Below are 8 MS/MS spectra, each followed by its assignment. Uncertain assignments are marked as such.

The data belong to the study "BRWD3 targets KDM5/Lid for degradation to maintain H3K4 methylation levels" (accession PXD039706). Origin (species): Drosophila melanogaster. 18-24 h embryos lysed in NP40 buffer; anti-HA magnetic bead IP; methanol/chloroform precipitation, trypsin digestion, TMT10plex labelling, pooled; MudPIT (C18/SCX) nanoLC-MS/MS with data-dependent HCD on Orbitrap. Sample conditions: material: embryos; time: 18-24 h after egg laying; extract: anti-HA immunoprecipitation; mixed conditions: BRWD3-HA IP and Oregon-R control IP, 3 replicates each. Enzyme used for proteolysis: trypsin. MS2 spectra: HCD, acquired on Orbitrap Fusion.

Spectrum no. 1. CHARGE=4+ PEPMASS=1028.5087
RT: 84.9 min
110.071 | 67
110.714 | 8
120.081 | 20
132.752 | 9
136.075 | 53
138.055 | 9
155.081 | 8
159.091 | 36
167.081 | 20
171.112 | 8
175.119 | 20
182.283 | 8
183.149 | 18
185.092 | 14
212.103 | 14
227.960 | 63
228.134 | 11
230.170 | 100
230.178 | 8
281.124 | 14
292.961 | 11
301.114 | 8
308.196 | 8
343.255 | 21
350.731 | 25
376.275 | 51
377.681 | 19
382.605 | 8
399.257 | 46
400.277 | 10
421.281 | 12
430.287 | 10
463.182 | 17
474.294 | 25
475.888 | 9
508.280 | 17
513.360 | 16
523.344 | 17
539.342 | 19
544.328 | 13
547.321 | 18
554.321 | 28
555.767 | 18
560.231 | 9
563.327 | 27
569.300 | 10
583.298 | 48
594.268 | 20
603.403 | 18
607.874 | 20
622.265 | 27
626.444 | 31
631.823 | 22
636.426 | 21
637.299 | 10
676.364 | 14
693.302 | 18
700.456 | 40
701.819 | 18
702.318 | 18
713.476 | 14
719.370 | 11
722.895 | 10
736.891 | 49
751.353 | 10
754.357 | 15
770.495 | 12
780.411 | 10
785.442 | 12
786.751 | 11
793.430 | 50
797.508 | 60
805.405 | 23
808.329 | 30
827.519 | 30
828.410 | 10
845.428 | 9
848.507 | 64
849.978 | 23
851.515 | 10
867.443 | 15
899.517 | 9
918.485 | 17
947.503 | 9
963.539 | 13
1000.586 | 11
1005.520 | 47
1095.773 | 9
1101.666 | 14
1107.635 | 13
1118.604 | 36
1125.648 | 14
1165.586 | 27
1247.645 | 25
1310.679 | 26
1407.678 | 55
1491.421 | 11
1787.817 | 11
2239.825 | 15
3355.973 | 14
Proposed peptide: [TMT6plex]-EEHELENYEVLSGYNYEWLSAENGEVPPGAVK[TMT6plex] with an M+1 precursor
Estimated confidence: more likely than not
Could also be: [TMT6plex]-EEHELENYEVLSGYNYEWLSAEN[Deamidated]GEVPPGAVK[TMT6plex] - less likely
Deamidation and a 13C precursor both add about 1 Da.
Source protein: LP03183p (CG32633-RA, D9PTS0)
Peak annotations (best match):
imm. H	110.071
imm. Y	136.075
imm. W	159.091
int(GAV)	228.134
tag ion	230.170
int(ENG)	301.114
y5++	350.731
y1+	376.275
b4++	377.681
y6++	399.257
b7++	555.767
y4+	603.403
b8++	637.299
b9-NH3++	693.302
y5+	700.456
b9++	701.819
b9++ isotope	702.318
b10++	751.353
b4+	754.357
y6+	797.508
b5+	867.443
y16-H2O++	947.503

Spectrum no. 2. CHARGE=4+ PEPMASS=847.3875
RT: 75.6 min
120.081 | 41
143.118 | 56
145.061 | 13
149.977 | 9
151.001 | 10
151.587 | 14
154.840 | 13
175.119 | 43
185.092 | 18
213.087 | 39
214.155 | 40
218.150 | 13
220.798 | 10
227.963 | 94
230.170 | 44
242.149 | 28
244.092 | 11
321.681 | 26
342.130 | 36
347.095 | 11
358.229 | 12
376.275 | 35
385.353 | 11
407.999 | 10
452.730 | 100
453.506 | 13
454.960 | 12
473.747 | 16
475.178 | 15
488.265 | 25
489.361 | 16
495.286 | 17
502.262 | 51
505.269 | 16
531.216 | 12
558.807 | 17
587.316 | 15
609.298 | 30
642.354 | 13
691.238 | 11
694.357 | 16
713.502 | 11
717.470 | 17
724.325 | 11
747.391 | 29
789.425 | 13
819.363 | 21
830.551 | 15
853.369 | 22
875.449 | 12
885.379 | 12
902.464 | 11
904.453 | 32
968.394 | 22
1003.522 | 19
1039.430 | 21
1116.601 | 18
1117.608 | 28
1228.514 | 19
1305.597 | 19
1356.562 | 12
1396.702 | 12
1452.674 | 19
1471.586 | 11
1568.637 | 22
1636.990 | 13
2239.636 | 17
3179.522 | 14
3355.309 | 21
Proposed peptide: [TMT6plex]-QHFFDVLGSGSADQVPDESTADEDSAFER with an M+1 precursor
Estimated confidence: almost certain
Could also be: n/a
Calculated monoisotopic mass: 3384.5221 Da | Source protein: Gelsolin (Gel, Q07171)
Peak annotations:
imm. F	120.081
y1+	175.119
tag ion	230.170
b3++	321.681
int(PDE)	342.130
b1+	358.229
b5++	452.730
b2+	495.286
b6++	502.262
b7++	558.807
b8++	587.316
y5+	609.298
b3+	642.354
y6+	724.325
b4+	789.425
y7+	853.369
b5+	904.453
y8+	968.394
b6+	1003.522
y9+	1039.430
b7+	1116.601
b7+ isotope	1117.608
y12+	1356.562
y13+	1471.586
y14+	1568.637

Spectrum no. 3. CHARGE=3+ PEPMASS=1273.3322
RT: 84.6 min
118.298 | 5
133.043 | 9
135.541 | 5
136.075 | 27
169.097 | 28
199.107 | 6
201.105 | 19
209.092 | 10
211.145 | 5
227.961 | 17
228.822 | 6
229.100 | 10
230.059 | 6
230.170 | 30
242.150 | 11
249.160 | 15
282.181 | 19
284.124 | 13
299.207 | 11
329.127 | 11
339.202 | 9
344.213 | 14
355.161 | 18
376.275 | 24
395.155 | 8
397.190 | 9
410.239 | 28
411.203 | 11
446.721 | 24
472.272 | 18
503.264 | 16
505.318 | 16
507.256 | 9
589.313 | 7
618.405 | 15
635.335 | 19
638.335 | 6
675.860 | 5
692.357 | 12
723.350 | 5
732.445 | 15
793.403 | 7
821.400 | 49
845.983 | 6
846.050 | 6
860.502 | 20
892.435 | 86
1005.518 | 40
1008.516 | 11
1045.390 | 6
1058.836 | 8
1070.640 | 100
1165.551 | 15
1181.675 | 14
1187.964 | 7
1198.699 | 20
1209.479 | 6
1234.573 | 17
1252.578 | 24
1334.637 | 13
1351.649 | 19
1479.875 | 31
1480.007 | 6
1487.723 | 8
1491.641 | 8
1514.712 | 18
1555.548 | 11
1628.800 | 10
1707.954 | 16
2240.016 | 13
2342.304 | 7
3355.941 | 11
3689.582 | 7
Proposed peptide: [TMT6plex]-NQYGEAIC[Carbamidomethyl]SVYIQPEGAPMPALQPIQNLEK[TMT6plex] with an M+1 precursor
Estimated confidence: almost certain
Could also be: n/a
Calculated monoisotopic mass: 3815.9632 Da | Source protein: Titin (sls, Q9I7U4)
Peak annotations:
imm. C(cam)	133.043
imm. Y	136.075
int(AP)	169.097
int(PM-CO)	201.105
int(PI)	211.145
int(PM)	229.100
tag ion	230.170
int(IQ)	242.150
int(PAL)	282.181
int(PEG)	284.124
int(IQP)	339.202
b1+	344.213
int(QPE)	355.161
y1+	376.275
int(APMP)	397.190
int(PALQ)	410.239
b2+	472.272
y2+	505.318
y3+	618.405
b3+	635.335
int(PMPALQ)	638.335
b4+	692.357
y4+	732.445
a5+	793.403
b5+	821.400
y5+	860.502
b6+	892.435
b7+	1005.518
y7+	1070.640
b8+	1165.551
y8-NH3+	1181.675
y8+	1198.699
b9-H2O+	1234.573
b9+	1252.578
b10+	1351.649
y11+	1479.875
b11+	1514.712
y13+	1707.954

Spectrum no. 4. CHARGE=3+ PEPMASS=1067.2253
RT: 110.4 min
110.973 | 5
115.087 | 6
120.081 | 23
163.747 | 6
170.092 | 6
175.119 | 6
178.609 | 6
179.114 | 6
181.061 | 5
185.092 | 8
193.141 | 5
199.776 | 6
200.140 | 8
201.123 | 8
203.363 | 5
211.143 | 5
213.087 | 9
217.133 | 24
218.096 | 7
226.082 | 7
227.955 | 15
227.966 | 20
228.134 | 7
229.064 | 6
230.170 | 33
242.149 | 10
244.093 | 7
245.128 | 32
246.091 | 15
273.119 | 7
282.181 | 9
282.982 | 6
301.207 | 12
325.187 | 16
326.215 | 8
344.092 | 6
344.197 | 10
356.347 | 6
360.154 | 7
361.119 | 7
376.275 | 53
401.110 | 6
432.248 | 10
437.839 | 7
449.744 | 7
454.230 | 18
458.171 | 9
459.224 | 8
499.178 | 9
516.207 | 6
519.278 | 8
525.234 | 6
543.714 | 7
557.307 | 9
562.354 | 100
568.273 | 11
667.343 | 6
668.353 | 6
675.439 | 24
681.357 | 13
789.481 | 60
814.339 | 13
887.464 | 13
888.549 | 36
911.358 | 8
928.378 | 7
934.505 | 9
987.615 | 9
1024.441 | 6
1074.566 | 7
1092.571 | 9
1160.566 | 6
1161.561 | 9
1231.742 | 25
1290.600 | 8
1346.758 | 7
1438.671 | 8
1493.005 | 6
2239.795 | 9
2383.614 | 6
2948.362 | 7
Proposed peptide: NMDPLNENIVSLLQGSQDPFVVNIWK[TMT6plex]
Estimated confidence: almost certain
Could also be: n/a
Calculated monoisotopic mass: 3198.6586 Da
Peak annotations:
imm. F	120.081
int(DP-CO)	185.092
int(LN-CO)	200.140
int(SL)	201.123
int(PL)	211.143
int(DP)	213.087
int(PF-CO)	217.133
a2+	218.096
int(NE-H2O)	226.082
int(LN)	228.134
b2-NH3+	229.064
tag ion	230.170
int(LQ)	242.149
int(NE)	244.093
int(PF)	245.128
b2+	246.091
int(QGS)	273.119
int(PLN)	325.187
b3-NH3+	344.092
int(PFV)	344.197
int(DPF)	360.154
b3+	361.119
y1+	376.275
int(PLNE)	454.230
b4+	458.171
int(DPFV)	459.224
int(PFVVN)	557.307
y2+	562.354
int(PLNEN)	568.273
y3+	675.439
int(PLNENI)	681.357
y4+	789.481
b7+	814.339
y5+	888.549
b8-NH3+	911.358
b8+	928.378
y6+	987.615
b9-NH3+	1024.441
y8+	1231.742
y9+	1346.758

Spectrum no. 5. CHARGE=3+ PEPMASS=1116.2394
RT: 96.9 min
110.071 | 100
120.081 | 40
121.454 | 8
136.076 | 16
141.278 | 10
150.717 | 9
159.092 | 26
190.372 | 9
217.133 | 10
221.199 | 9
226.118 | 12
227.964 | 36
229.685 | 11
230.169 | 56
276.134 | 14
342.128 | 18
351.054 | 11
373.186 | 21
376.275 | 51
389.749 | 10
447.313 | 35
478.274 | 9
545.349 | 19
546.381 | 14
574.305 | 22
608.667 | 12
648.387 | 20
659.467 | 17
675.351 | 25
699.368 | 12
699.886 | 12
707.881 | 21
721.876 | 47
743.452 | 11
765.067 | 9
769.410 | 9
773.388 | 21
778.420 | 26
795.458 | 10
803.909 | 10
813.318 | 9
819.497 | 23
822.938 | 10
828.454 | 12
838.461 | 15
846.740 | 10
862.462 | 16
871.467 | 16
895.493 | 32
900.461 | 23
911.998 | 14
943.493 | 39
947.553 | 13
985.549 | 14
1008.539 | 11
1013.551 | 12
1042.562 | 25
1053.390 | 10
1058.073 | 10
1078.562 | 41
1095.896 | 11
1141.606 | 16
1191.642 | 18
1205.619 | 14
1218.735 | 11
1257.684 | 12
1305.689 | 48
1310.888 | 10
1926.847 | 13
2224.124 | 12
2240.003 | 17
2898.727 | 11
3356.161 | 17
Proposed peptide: [TMT6plex]-TQDTPAGLQFENNAPFQYFQC[Carbamidomethyl]LVAK[TMT6plex] with an M+1 precursor
Estimated confidence: highly likely
Could also be: n/a
Calculated monoisotopic mass: 3344.6905 Da | Source protein: Nuclear pore complex protein Nup58 (Nup58, Q9VDV3)
Peak annotations:
imm. F	120.081
imm. Y	136.076
int(PAG)	226.118
tag ion	230.169
int(PFQ)	373.186
y1+	376.275
y2+	447.313
y3+	546.381
b3+	574.305
y4+	659.467
b4+	675.351
y5+	819.497
b7+	900.461
y6+	947.553
a8+	985.549
b8+	1013.551
b9+	1141.606
y8+	1257.684

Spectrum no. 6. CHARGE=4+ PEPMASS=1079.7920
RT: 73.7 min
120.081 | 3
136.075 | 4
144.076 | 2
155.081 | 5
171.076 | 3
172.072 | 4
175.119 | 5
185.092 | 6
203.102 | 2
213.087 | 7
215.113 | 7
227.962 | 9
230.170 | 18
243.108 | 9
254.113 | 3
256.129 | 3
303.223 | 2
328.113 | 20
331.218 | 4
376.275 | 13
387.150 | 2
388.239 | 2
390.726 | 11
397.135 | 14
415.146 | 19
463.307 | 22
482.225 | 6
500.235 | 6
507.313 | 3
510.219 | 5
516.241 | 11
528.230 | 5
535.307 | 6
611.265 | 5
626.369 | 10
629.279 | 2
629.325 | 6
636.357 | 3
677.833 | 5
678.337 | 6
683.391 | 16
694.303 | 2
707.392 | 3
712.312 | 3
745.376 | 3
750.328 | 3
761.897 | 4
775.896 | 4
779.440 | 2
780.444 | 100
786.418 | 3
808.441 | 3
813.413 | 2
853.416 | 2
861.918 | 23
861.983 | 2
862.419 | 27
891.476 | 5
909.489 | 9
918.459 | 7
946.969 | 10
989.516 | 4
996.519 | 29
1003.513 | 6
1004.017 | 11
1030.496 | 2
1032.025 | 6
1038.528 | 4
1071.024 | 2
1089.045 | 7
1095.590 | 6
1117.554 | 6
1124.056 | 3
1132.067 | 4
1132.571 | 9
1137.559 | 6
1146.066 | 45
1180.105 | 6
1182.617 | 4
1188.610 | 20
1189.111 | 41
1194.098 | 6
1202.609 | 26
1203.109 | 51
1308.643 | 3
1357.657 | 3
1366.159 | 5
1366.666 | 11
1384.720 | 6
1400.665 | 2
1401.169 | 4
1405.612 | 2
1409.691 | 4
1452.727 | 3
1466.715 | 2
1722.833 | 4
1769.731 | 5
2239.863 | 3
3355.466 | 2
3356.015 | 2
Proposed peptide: [TMT6plex]-TGFTATTEC[Carbamidomethyl]RPVGDLGLGNGGIPDDSITTSVSEPGYSK[TMT6plex] with an M+1 precursor
Estimated confidence: almost certain
Could also be: n/a
Calculated monoisotopic mass: 4314.1368 Da | Source protein: Uninflatable, isoform C (uif, E1JHA6)
Peak annotations:
imm. F	120.081
imm. Y	136.075
int(GN-CO)	144.076
int(PG)	155.081
int(GN)	172.072
int(PD-CO)	185.092
int(TT)	203.102
int(PD)	213.087
tag ion	230.170
a1+	303.223
int(PDD)	328.113
b1+	331.218
y1+	376.275
b2+	388.239
y5++	390.726
int(PDDS)	415.146
y2+	463.307
a3+	507.313
int(PDDSI)	528.230
b3+	535.307
y3+	626.369
int(PDDSIT)	629.279
b4+	636.357
b10++	677.833
b10++ isotope	678.337
y4+	683.391
b5+	707.392
b12++	775.896
y5+	780.444
b6+	808.441
b14++	861.918
b14++ isotope	862.419
b7-H2O+	891.476
b7+	909.489
b15++	918.459
b16++	946.969
y7+	996.519
b17++	1003.513
y17-H2O++	1004.017
b18++	1032.025
b8+	1038.528
b19++	1089.045
y8+	1095.590
b20++	1117.554
b21-NH3++	1137.559
b21++	1146.066
y9+	1182.617
b22-NH3++	1194.098
b22++	1202.609
y22-H2O++	1203.109
b24++	1308.643
b25-NH3++	1357.657
b25++	1366.159
b25++ isotope	1366.666
y11+	1384.720
b26-H2O++	1400.665
b26-NH3++	1401.169
b14+	1722.833

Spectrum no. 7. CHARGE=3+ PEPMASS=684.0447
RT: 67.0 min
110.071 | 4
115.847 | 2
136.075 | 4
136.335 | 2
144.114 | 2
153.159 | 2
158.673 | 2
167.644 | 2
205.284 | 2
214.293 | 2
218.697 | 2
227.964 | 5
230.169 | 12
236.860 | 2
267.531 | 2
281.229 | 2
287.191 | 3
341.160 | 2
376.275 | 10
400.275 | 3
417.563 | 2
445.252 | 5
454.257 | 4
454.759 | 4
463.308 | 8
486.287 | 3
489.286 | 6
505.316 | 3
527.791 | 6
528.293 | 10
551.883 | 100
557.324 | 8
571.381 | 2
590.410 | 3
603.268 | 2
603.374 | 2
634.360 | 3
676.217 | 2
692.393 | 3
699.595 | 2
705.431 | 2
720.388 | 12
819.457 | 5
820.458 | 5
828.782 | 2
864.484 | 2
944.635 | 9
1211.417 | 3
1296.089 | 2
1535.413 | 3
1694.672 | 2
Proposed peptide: [TMT6plex]-QQAYVPWGGQEISK[TMT6plex] with an M+1 precursor
Estimated confidence: almost certain
Could also be: n/a
Calculated monoisotopic mass: 2048.1097 Da | Source protein: RE03883p (Dmel\CG13321, Q7JZZ3)
Peak annotations:
imm. Y	136.075
tag ion	230.169
y1+	376.275
y2+	463.308
b2+	486.287
b3+	557.324
a4+	692.393
y4+	705.431
b4+	720.388
b5+	819.457
b5+ isotope	820.458

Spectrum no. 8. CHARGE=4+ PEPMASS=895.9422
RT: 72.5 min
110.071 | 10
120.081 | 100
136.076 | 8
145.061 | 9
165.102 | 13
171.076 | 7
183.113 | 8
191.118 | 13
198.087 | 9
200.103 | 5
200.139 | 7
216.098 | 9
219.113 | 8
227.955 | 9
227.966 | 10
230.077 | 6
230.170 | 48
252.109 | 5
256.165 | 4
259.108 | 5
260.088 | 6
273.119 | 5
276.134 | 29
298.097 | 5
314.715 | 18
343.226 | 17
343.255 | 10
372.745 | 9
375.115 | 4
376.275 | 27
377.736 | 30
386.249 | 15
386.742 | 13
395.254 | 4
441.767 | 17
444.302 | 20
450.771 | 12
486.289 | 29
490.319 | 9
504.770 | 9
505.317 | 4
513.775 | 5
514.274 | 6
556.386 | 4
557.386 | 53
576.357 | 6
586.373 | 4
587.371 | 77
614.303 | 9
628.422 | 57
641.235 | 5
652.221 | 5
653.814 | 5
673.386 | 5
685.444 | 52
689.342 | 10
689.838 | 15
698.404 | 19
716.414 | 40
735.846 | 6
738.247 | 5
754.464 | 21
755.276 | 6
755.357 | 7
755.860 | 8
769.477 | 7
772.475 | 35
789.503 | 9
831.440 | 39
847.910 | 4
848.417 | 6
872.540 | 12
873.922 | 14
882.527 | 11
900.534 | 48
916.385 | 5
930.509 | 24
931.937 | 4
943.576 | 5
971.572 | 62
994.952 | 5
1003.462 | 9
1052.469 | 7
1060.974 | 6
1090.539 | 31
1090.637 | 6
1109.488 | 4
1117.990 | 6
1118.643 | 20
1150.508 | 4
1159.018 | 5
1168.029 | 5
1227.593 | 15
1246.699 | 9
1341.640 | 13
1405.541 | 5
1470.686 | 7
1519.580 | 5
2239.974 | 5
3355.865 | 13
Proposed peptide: [TMT6plex]-LTLAGSQAFQVNDGSDYLENHC[Carbamidomethyl]VDEPNK[TMT6plex] with an M+1 precursor
Estimated confidence: almost certain
Could also be: n/a
Calculated monoisotopic mass: 3578.7353 Da | Source protein: GH22837p (neo, Q9VAG2)
Peak annotations:
imm. H	110.071
imm. F	120.081
imm. Y	136.076
int(GS)	145.061
int(AF-CO)	191.118
int(SQ-H2O)	198.087
int(QA)	200.103
int(SQ)	216.098
int(AF)	219.113
int(ND)	230.077
tag ion	230.170
int(NH)	252.109
int(DGS)	260.088
int(GSQ)	273.119
int(FQ)	276.134
int(HC[Carbamidomethyl])	298.097
b1+	343.255
int(DGSD)	375.115
y1+	376.275
b2+	444.302
y2+	490.319
b3+	557.386
y3+	587.371
y8++	614.303
b4+	628.422
b5+	685.444
y4-H2O+	698.404
y4+	716.414
y10++	735.846
b6-H2O+	754.464
b6+	772.475
y5+	831.440
a7+	872.540
y12++	873.922
b7-H2O+	882.527
b7+	900.534
y6+	930.509
a8+	943.576
b8+	971.572
y15-NH3++	994.952
y15++	1003.462
y16-NH3++	1052.469
y16++	1060.974
y7+	1090.539
y17-NH3++	1109.488
y17++	1117.990
b9+	1118.643
y18-NH3++	1159.018
y8+	1227.593
b10+	1246.699
y9+	1341.640
y10+	1470.686